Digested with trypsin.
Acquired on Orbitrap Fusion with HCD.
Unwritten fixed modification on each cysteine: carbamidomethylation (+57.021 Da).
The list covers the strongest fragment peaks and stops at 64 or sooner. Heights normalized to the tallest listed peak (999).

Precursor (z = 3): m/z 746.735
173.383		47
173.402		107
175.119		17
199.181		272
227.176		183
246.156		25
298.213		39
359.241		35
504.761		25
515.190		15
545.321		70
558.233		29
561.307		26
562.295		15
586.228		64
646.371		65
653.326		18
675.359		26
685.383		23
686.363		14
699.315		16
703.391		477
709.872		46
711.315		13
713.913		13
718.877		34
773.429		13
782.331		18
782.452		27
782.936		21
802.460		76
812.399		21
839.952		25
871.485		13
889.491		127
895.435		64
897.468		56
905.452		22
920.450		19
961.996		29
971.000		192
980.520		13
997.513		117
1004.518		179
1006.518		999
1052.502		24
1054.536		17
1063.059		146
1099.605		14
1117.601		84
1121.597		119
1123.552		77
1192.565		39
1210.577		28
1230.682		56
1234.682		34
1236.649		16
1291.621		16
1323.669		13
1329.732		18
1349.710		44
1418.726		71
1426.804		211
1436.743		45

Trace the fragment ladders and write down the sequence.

In neutral form, the 3+ precursor at m/z 746.735 has a mass of 2237.183 Da.

Start at 19.018 (water plus a proton) and follow the y series from the C-terminus:
y1 175.119: +156.101 = R
y2 246.156: +71.037 = A
y3 359.241: +113.085 = L/I
y4 545.321: +186.080 = W
y5 646.371: +101.050 = T
y6 703.391: +57.020 = G
y7 802.460: +99.069 = V
y8 889.491: +87.031 = S
y9 1004.518: +115.027 = D
y10 1117.601: +113.083 = L/I
y11 1230.682: +113.081 = L/I
y13 1426.804: +196.122 = a mass that would fit P + V
Going from the last y ion to the whole peptide (MH+): 811.39 = a gap, not read here

b ladder as read from the N-terminus, with a proton (1.007) as the base:
b2 227.176: +226.169 = possibly L/I + L/I
b3 298.213: +71.037 = A
b 812.399: +514.186 = a gap, not read here
b 1121.597: +309.198 = a gap, not read here
b 1234.682: +113.085 = L/I
b 1349.710: +115.028 = D
b 1436.743: +87.033 = S

Putting the steps together: [226.169 Da]A[514.186 Da][196.122 Da]LLDSVGTWLAR. This is not a full sequence. Read L as L or I.

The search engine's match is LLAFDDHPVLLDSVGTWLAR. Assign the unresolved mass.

226.169 Da is LL, whose residues add up to 226.168.
514.186 Da is FDDH, whose residues add up to 514.181.
196.122 Da is PV, whose residues add up to 196.121.
Peptide mass: 2237.184 Da (calculated).

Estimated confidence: 0.99
Peak annotations: 1006.518 (y18²⁺); 703.391 (y6); 199.181 (a2); 1426.804 (y13); 971.000 (y17²⁺); 227.176 (b2); 1004.518 (y9); 1063.059 (y19²⁺); 889.491 (y8); 1121.597 (b10); 997.513 (y18-H2O²⁺); 1117.601 (y10); 802.460 (y7); 1418.726 (b13-H2O); 545.321 (y4); 646.371 (y5); 897.468 (y16²⁺); 1230.682 (y11); 709.872 (b13-H2O²⁺); 1436.743 (b13); 1349.710 (b12); 298.213 (b3); 359.241 (y3); 718.877 (b13²⁺); 1234.682 (b11); 961.996 (y17-H2O²⁺); 561.307 (b10²⁺); 675.359 (b12²⁺); 504.761 (b9²⁺); 839.952 (y15²⁺); 246.156 (y2); 685.383 (y6-H2O); 812.399 (b7); 175.119 (y1); 1054.536 (y19-NH3²⁺); 515.190 (FDDH internal); 686.363 (y6-NH3); 713.913 (y13²⁺); 773.429 (y14-H2O²⁺); 871.485 (y8-H2O)